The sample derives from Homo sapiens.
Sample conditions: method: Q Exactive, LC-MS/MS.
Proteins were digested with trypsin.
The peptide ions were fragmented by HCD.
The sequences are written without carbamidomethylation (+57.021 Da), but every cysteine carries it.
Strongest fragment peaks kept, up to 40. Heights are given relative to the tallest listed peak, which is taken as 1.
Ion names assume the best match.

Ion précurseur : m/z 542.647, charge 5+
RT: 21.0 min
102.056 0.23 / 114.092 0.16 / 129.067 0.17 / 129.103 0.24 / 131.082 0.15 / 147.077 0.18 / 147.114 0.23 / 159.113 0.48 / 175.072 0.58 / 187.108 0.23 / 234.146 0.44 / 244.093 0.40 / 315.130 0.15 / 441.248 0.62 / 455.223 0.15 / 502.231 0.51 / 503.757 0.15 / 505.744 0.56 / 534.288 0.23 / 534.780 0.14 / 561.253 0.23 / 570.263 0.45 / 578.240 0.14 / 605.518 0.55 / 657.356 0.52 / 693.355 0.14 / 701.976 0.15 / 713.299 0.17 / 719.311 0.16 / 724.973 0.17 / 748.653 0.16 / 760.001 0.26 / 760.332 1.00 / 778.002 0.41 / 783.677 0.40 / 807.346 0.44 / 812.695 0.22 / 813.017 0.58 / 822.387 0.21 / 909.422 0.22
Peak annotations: 147.114 y1, 234.146 y2, 693.355 y6, 822.387 y7, 909.422 y8, 455.223 y8^2+, 505.744 y9^2+, 570.263 y10^2+, 701.976 y19^3+, 760.001 y21^3+, 783.677 y22^3+, 812.695 y23^3+, 187.108 b2, 129.103 y1-H2O, 561.253 y10-H2O^2+, 159.113 a2, 102.056 immonium E
Proposed sequence: VSSSASSSSHHEASTQETSESSRESK
Conf.: high
Modified residues: none | Chemical formula: C104H169N35O50 | Calculated mass: 2708.1758 Da | From protein: Protein AF-17 (MLLT6, P55198) | Organism: Homo sapiens | Neutral mass: 2708.199 Da | Stretches of unproven order: V1-S2, S8-Q16, S21-E24